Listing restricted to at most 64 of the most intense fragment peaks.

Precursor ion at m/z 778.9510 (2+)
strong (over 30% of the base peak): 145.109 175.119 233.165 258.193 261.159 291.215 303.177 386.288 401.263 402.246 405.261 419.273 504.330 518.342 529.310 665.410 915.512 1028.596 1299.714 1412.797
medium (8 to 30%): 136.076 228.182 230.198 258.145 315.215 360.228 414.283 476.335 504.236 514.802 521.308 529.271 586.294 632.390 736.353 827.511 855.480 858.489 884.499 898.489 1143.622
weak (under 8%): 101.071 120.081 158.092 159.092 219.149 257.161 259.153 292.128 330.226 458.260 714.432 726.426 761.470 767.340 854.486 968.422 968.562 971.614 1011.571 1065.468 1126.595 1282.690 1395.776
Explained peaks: {"175.119": "y1 +R", "303.177": "y2 +Q", "529.271": "y4 +PE", "586.294": "y5 +G", "858.489": "y6 +K[iTRAQ4plex]", "915.512": "y7 +G", "458.260": "y7++", "1028.596": "y8 +I", "514.802": "y8++", "1143.622": "y9 +D", "1299.714": "y11 +GV", "258.193": "b1 +[iTRAQ4plex]-L", "315.215": "b2 +G", "414.283": "b3 +V", "529.310": "b4 +D", "971.614": "b7 +IGK[iTRAQ4plex]", "158.092": "y1-NH3", "898.489": "y7-NH3", "1011.571": "y8-NH3", "1126.595": "y9-NH3", "1282.690": "y11-NH3", "230.198": "a1", "386.288": "a3", "101.071": "imm Q", "145.109": "tag ion"}
Assignment: [iTRAQ4plex]-LGVDIGK[iTRAQ4plex]GPEQR
Certainty: 99%
Mods: an iTRAQ 4-plex tag on the N-terminus and an iTRAQ 4-plex tag on K7 | Elemental formula: C62[13C]6H117N19[15N]2O20 | Theoretical neutral mass: 1555.8926 Da | Matched intensity: 42% | Bonds covered: 10 of 11 | Source protein: ADP/ATP translocase 4 (Slc25a31, Q3V132) | Protein positions: 154-165 | Observed mass: 1555.887 Da | Residues whose order the peaks leave open: P9-E10

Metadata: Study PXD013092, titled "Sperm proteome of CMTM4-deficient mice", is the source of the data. This sample is of Mus musculus origin. Experimental condition: material: sperm; itraq mix: Cmtm4 knockout and wild type. Proteins were digested with trypsin. Measurements were performed with Q Exactive as the instrument.